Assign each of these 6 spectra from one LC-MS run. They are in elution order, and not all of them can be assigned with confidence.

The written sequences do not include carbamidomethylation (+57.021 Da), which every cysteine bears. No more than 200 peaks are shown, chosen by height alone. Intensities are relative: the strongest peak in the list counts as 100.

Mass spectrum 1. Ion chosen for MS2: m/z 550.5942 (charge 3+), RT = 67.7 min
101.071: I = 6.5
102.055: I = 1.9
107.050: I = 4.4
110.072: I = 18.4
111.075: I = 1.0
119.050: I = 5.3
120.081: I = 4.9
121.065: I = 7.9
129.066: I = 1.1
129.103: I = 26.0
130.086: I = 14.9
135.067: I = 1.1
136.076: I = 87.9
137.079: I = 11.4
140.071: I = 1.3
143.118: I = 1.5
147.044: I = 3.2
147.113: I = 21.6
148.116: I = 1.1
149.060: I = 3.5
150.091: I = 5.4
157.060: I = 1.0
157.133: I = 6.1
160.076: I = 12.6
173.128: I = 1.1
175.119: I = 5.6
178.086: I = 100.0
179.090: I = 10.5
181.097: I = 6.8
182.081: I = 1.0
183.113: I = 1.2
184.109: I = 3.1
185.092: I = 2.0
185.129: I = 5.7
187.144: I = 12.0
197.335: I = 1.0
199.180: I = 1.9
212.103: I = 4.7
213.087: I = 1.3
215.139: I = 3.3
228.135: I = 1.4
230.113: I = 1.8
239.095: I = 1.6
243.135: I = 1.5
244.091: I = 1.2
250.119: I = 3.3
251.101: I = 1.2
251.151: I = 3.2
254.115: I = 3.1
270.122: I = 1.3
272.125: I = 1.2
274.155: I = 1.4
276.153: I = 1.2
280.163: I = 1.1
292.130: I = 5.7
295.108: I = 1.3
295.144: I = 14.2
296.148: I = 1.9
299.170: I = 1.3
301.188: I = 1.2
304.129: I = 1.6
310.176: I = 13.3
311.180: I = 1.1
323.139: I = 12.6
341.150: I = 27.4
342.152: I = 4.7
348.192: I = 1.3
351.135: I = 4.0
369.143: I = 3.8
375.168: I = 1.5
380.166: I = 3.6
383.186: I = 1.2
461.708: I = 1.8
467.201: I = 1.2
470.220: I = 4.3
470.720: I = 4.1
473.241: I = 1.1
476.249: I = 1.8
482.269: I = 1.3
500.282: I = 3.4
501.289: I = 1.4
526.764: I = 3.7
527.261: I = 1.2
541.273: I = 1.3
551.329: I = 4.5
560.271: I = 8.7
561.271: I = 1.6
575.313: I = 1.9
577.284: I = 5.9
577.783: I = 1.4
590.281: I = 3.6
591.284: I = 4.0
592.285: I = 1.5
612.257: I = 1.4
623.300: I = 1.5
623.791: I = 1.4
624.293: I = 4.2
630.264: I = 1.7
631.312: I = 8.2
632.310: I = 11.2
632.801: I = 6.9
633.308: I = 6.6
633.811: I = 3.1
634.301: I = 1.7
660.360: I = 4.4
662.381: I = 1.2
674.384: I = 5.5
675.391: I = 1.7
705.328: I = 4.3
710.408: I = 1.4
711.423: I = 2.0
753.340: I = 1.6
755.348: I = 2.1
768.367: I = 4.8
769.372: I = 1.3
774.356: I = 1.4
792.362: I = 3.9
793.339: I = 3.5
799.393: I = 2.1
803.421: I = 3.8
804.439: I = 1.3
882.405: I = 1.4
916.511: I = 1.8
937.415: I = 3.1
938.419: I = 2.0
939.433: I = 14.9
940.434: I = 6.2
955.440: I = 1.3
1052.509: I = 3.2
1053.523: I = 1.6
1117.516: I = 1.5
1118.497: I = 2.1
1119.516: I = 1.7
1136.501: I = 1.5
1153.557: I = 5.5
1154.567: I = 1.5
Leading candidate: (ac)-YYQTIGNHASYYK [85%]
Modified residues: acetylation on the N-terminus
Elemental formula: C77H104N18O23
Matched intensity: 67%
Protein: 26S proteasome non-ATPase regulatory subunit 13 (PSMD13, Q9UNM6)
Fragment matches: 147.11 y(1), 310.18 y(2), 473.24 y(3), 560.27 y(4), 631.31 y(5), 939.43 y(8), 470.22 y(8)++, 1052.51 y(9), 526.76 y(9)++, 1153.56 y(10), 577.28 y(10)++, 369.14 b(2), 768.37 b(6), 882.41 b(7), 129.10 y(1)-H2O, 130.09 y(1)-NH3, 272.13 y(4)-NH3++, 461.71 y(8)-NH3++, 632.31 y(11)-H2O++, 632.80 y(11)-NH3++, 351.14 b(2)-H2O, 178.09 a(1), 341.15 a(2), 187.14 TI-CO internal, 212.10 QT-H2O internal, 215.14 TI internal, 230.11 QT internal, 251.10 SY internal, 292.13 YQ internal, 380.17 GNHA internal, 101.07 Q immonium, 110.07 H immonium, 136.08 Y immonium, 111.08 H immonium isotope, 137.08 Y immonium isotope, 148.12 y(1) isotope, 179.09 a(1) isotope, 311.18 y(2) isotope, 342.15 a(2) isotope, 470.72 y(8)++ isotope, 527.26 y(9)++ isotope, 561.27 y(4) isotope, 577.78 y(10)++ isotope, 633.31 y(11)-NH3++ isotope, 633.81 y(11)-NH3++ 2nd isotope, 769.37 b(6) isotope, 940.43 y(8) isotope, 1154.57 y(10) isotope

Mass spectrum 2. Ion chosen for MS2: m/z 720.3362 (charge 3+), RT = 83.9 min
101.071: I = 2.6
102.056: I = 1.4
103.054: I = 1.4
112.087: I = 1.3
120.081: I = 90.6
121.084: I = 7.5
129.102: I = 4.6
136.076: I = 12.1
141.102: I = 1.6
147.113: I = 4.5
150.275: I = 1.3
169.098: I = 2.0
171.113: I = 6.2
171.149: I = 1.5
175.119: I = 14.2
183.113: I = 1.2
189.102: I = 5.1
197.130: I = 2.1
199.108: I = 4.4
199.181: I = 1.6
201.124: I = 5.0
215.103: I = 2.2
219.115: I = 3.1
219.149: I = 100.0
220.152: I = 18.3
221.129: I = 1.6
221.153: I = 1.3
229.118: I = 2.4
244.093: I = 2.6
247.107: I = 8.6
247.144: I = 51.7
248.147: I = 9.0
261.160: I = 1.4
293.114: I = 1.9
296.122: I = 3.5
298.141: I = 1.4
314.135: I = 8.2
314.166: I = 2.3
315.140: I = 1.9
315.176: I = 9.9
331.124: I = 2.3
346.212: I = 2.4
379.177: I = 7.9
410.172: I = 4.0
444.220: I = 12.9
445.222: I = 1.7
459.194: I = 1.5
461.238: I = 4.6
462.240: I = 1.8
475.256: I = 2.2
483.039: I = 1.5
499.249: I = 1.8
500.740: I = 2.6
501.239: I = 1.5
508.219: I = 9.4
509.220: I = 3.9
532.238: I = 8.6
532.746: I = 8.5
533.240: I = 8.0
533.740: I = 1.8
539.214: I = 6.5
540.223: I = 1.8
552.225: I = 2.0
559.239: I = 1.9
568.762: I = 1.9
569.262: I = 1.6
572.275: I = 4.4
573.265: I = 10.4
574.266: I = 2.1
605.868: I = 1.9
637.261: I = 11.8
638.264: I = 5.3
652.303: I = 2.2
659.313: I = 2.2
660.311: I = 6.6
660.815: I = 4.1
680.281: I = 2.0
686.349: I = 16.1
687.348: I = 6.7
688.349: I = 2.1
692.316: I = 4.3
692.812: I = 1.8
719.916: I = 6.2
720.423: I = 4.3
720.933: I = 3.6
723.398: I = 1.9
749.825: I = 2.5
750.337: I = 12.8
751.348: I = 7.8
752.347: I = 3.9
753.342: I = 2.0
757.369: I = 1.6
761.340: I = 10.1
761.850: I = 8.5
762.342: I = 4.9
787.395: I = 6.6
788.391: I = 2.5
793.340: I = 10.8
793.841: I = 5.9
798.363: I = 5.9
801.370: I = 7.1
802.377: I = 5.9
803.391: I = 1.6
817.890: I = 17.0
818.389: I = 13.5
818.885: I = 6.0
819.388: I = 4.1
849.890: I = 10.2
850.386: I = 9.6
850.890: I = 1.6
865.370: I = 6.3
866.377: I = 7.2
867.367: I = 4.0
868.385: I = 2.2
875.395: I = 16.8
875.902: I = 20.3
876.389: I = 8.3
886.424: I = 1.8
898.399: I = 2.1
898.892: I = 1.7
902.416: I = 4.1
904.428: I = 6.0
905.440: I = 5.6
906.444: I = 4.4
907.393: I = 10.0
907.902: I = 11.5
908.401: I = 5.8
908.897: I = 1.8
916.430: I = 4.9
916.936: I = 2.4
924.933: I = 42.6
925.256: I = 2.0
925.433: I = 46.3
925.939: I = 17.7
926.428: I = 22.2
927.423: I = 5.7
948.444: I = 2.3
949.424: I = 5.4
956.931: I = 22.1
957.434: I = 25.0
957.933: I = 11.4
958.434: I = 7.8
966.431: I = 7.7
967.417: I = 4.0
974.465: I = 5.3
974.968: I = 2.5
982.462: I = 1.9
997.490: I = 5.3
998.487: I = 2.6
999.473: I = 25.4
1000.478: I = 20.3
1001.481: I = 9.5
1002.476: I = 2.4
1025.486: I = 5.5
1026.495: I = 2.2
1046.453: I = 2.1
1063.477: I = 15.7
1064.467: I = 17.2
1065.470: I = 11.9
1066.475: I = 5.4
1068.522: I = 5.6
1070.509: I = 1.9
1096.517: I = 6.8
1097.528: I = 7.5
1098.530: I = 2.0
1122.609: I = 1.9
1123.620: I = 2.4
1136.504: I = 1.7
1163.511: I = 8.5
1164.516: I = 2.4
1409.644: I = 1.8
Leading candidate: FVVDLSDQVAPTDIEEGM(ox)R + a sodium ion in place of a proton (+21.982 Da) (site open) [90%]
Protein: 26S proteasome regulatory subunit 7 (PSMC2, P35998)
Fragment matches: 175.12 y(1), 379.18 y(3), 508.22 y(4), 637.26 y(5), 750.34 y(6), 865.37 y(7), 966.43 y(8), 1063.48 y(9), 532.24 y(9)++, 749.83 y(13)++, 793.34 y(14)++, 849.89 y(15)++, 907.39 y(16)++, 956.93 y(17)++, 247.14 b(2), 346.21 b(3), 461.24 b(4), 798.36 b(7), 1025.49 b(9), 1096.52 b(10), 1409.64 b(13), 315.18 y(3)-CH4SO, 444.22 y(4)-CH4SO, 573.27 y(5)-CH4SO, 686.35 y(6)-CH4SO, 801.37 y(7)-CH4SO, 902.42 y(8)-CH4SO, 999.47 y(9)-CH4SO, 1046.45 y(9)-NH3, 1070.51 y(10)-CH4SO, 559.24 y(10)-NH3++, 761.34 y(14)-CH4SO++, 875.40 y(16)-CH4SO++, 898.40 y(16)-H2O++, 924.93 y(17)-CH4SO++, 219.15 a(2), 997.49 a(9), 141.10 AP-CO internal, 169.10 AP internal, 171.11 VA internal, 183.11 LS-H2O internal, 199.11 PT internal, 201.12 LS internal, 215.10 VD internal, 229.12 DL internal, 296.12 PTD-H2O internal, 314.14 PTD internal, 101.07 Q immonium, 102.06 E immonium, 112.09 R-NH3 immonium, 120.08 F immonium, 121.08 F immonium isotope, 220.15 a(2) isotope, 248.15 b(2) isotope, 315.14 PTD internal isotope, 445.22 y(4)-CH4SO isotope, 462.24 b(4) isotope, 509.22 y(4) isotope, 574.27 y(5)-CH4SO isotope, 638.26 y(5) isotope, 687.35 y(6)-CH4SO isotope, 688.35 y(6)-CH4SO 2nd isotope, 793.84 y(14)++ isotope, 802.38 y(7)-CH4SO isotope, 850.39 y(15)++ isotope, 850.89 y(15)++ 2nd isotope, 875.90 y(16)-CH4SO++ isotope, 907.90 y(16)++ isotope, 908.40 y(16)++ 2nd isotope, 908.90 y(16)++ 3rd isotope, 925.43 y(17)-CH4SO++ isotope, 925.94 y(17)-CH4SO++ 2nd isotope, 957.43 y(17)++ isotope, 957.93 y(17)++ 2nd isotope, 958.43 y(17)++ 3rd isotope, 998.49 a(9) isotope, 1000.48 y(9)-CH4SO isotope, 1001.48 y(9)-CH4SO 2nd isotope, 1002.48 y(9)-CH4SO 3rd isotope, 1026.50 b(9) isotope, 1097.53 b(10) isotope, 1098.53 b(10) 2nd isotope

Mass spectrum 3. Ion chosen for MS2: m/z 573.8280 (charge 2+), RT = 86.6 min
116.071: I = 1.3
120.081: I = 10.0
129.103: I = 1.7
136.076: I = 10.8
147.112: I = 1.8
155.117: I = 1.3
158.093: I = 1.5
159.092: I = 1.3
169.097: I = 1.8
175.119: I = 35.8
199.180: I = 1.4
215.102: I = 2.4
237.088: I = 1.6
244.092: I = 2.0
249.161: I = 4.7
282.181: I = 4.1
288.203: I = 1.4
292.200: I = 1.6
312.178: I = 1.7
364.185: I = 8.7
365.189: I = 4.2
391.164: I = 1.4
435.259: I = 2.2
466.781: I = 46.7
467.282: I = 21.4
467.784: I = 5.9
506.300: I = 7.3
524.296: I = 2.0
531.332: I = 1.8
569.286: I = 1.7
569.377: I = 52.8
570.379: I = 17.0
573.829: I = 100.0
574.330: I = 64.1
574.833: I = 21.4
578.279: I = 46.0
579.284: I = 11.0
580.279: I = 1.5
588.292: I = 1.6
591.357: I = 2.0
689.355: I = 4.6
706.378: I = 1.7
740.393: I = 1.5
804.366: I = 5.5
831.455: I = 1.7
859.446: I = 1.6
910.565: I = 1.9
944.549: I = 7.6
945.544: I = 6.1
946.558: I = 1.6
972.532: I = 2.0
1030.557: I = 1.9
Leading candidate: VDILDPALLR + a sodium ion in place of a proton (+21.982 Da) (site open) [90%]
Protein: 26S proteasome regulatory subunit 6A (PSMC3, P17980)
Fragment matches: 175.12 y(1), 288.20 y(2), 569.38 y(5), 706.38 y(6), 466.78 y(8)++, 524.30 y(9)++, 215.10 b(2), 578.28 b(5), 859.45 b(8), 972.53 b(9), 158.09 y(1)-NH3, 689.36 y(6)-NH3, 1030.56 y(9)-NH3, 831.46 a(8), 573.83 prec++, 169.10 PA internal, 282.18 PAL internal, 364.19 ILD(na) internal, 365.19 ILD(na) internal isotope, 467.28 y(8)++ isotope, 467.78 y(8)++ 2nd isotope, 570.38 y(5) isotope, 574.33 prec++ isotope, 574.83 prec++ 2nd isotope, 579.28 b(5) isotope

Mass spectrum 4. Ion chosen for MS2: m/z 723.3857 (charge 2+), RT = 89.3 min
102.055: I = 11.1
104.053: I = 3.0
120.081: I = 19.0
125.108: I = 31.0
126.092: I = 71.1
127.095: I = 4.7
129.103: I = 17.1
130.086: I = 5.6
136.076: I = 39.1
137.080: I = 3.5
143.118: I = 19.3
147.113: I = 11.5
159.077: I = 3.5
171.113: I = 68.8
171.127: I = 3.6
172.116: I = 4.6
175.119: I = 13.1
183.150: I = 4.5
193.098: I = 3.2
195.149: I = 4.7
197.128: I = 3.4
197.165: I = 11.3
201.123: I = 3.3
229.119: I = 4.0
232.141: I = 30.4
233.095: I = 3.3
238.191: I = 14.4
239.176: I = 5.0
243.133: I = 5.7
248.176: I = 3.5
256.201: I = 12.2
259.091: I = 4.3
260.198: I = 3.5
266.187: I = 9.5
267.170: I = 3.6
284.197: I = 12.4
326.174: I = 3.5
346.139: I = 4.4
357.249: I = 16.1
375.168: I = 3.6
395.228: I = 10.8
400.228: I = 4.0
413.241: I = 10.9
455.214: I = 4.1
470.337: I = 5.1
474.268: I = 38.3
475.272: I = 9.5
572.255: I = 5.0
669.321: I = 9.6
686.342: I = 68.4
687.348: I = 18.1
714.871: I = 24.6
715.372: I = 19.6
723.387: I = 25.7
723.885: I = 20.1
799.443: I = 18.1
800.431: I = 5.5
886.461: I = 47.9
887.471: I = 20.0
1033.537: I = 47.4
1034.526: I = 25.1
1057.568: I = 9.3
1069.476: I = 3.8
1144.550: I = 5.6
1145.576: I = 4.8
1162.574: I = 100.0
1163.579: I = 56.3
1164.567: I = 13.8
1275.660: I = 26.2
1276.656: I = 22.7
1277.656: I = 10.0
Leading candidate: (ac)-KIEFSLPDLEGR [90%]
Modified residues: acetylation on the N-terminus
Elemental formula: C65H104N16O21
Matched intensity: 68%
Protein: 26S proteasome regulatory subunit 7 (PSMC2, P35998)
Fragment matches: 175.12 y(1), 232.14 y(2), 474.27 y(4), 686.34 y(6), 886.46 y(8), 1033.54 y(9), 1162.57 y(10), 1275.66 y(11), 171.11 b(1), 284.20 b(2), 413.24 b(3), 669.32 y(6)-NH3, 266.19 b(2)-H2O, 267.17 b(2)-NH3, 395.23 b(3)-H2O, 143.12 a(1), 256.20 a(2), 714.87 prec-NH3++, 723.39 prec++, 201.12 SL internal, 229.12 DL internal, 243.13 IE internal, 455.21 PDLE internal, 102.06 E immonium, 120.08 F immonium, 172.12 b(1) isotope, 475.27 y(4) isotope, 687.35 y(6) isotope, 715.37 prec-NH3++ isotope, 723.89 prec++ isotope, 887.47 y(8) isotope, 1163.58 y(10) isotope, 1276.66 y(11) isotope, 1277.66 y(11) 2nd isotope

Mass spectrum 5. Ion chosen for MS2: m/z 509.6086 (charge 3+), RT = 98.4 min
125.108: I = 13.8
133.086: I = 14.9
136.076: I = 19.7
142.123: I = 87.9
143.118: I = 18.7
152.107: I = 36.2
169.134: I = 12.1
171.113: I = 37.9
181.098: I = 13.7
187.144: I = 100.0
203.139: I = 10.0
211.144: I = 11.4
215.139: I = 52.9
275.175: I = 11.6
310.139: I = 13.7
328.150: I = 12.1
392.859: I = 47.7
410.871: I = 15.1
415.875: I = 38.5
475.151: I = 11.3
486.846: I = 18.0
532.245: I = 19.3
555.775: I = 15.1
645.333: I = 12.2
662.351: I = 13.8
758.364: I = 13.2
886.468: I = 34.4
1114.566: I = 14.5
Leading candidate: LTPTEVKDYLAAIA and a sodium ion in place of a proton (+21.982 Da), position not fixed by the fragments [40%]
Fragment matches: 203.14 y(2), 758.36 y(7), 886.47 y(8), 1114.57 y(10), 215.14 b(2), 187.14 a(2), 310.14 PTE-H2O internal, 328.15 PTE internal, 136.08 Y immonium

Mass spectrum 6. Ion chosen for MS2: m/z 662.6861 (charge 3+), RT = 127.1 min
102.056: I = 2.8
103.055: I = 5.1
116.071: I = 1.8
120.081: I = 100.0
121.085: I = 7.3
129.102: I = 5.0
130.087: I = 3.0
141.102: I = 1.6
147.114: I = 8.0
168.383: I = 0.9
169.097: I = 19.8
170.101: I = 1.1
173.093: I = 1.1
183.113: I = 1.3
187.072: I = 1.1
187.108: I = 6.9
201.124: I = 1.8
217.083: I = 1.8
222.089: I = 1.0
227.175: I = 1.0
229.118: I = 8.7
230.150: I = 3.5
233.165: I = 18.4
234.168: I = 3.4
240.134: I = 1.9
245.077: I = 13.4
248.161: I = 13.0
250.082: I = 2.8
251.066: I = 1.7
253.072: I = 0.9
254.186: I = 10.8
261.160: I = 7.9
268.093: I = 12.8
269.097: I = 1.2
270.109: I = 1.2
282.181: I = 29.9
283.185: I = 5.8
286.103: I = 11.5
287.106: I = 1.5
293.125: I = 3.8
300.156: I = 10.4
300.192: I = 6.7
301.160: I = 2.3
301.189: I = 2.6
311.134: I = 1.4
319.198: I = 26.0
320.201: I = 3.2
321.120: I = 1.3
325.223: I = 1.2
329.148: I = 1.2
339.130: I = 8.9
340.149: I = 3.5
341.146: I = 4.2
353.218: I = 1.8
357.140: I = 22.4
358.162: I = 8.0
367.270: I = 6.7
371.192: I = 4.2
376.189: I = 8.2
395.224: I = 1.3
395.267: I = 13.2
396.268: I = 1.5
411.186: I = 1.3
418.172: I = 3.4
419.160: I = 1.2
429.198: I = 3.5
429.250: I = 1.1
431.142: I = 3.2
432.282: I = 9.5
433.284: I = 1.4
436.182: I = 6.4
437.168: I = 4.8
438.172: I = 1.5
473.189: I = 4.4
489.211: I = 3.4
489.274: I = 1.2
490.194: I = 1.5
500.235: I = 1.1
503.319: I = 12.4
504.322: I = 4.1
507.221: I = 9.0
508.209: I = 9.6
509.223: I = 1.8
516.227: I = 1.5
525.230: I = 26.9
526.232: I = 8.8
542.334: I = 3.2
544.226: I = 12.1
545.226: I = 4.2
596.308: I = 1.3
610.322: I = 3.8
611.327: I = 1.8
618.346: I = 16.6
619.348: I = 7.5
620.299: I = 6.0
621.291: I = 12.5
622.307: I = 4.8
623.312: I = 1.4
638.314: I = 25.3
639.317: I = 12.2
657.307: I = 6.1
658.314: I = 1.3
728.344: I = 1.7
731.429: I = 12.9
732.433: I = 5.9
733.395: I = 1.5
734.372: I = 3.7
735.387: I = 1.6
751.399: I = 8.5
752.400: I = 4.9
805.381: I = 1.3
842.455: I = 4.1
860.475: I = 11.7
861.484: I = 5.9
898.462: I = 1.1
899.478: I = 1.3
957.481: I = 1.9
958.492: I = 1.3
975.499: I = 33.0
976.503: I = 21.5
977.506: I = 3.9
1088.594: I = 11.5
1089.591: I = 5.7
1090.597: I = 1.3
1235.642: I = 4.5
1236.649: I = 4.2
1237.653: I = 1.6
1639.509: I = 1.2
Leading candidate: (ac)-ENAPAIIFIDEIDAIATK [75%]
Fragment matches: 147.11 y(1), 248.16 y(2), 319.20 y(3), 432.28 y(4), 503.32 y(5), 618.35 y(6), 731.43 y(7), 860.48 y(8), 975.50 y(9), 1088.59 y(10), 1235.64 y(11), 286.10 b(2), 357.14 b(3), 525.23 b(5), 638.31 b(6), 751.40 b(7), 898.46 b(8), 129.10 y(1)-H2O, 130.09 y(1)-NH3, 230.15 y(2)-H2O, 116.07 y(2)-NH3++, 301.19 y(3)-H2O, 842.46 y(8)-H2O, 957.48 y(9)-H2O, 899.48 y(17)-NH3++, 268.09 b(2)-H2O, 339.13 b(3)-H2O, 436.18 b(4)-H2O, 437.17 b(4)-NH3, 507.22 b(5)-H2O, 508.21 b(5)-NH3, 620.30 b(6)-H2O, 621.29 b(6)-NH3, 733.40 b(7)-H2O, 734.37 b(7)-NH3, 329.15 a(3), 610.32 a(6), 141.10 AP-CO internal, 169.10 AP internal, 173.09 AT internal, 187.07 DA internal, 201.12 ID-CO internal, 217.08 DE-CO internal, 227.18 II internal, 229.12 ID internal, 233.17 IF-CO internal, 240.13 APA internal, 245.08 DE internal, 261.16 IF internal, 282.18 PAI internal, 300.16 IDA internal, 340.15 IDE-H2O internal, 353.22 APAI internal, 358.16 IDE internal, 371.19 DAIA internal, 376.19 FID internal, 395.27 PAII internal, 429.20 EIDA internal, 473.19 DEID internal, 489.27 IFID internal, 542.33 PAIIF internal, 102.06 E immonium, 120.08 F immonium, 121.09 F immonium isotope, 170.10 AP internal isotope, 234.17 IF-CO internal isotope, 269.10 b(2)-H2O isotope, 283.19 PAI internal isotope, 287.11 b(2) isotope, 301.16 IDA internal isotope, 320.20 y(3) isotope, 396.27 PAII internal isotope, 433.28 y(4) isotope, 438.17 b(4)-NH3 isotope, 504.32 y(5) isotope, 526.23 b(5) isotope, 611.33 a(6) isotope, 619.35 y(6) isotope, 639.32 b(6) isotope, 732.43 y(7) isotope, 752.40 b(7) isotope, 861.48 y(8) isotope, 958.49 y(9)-H2O isotope, 976.50 y(9) isotope, 977.51 y(9) 2nd isotope, 1089.59 y(10) isotope, 1090.60 y(10) 2nd isotope, 1236.65 y(11) isotope, 1237.65 y(11) 2nd isotope

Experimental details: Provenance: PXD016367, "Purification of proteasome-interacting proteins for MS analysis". This one is from Homo sapiens. The study screens for proteins that interact with the proteasome in human HCT116 cells. Cells with an endogenous PSMD6-EGFP-3xFLAG knock-in and untagged wild-type cells were formaldehyde cross-linked, and proteasome complexes were affinity-purified with anti-FLAG beads for LC-MS/MS, with wild type as the background control. Recorded for this sample: strain: HCT116; material: cells; genotype: PSMD6-EGFP-3xFLAG knock-in (homozygous); treatment: formaldehyde cross-linking 0.2%; extract: anti-FLAG pull-down, FLAG peptide elution. The proteins had been digested by trypsin. The instrument in this experiment was Q Exactive; ions were fragmented by HCD.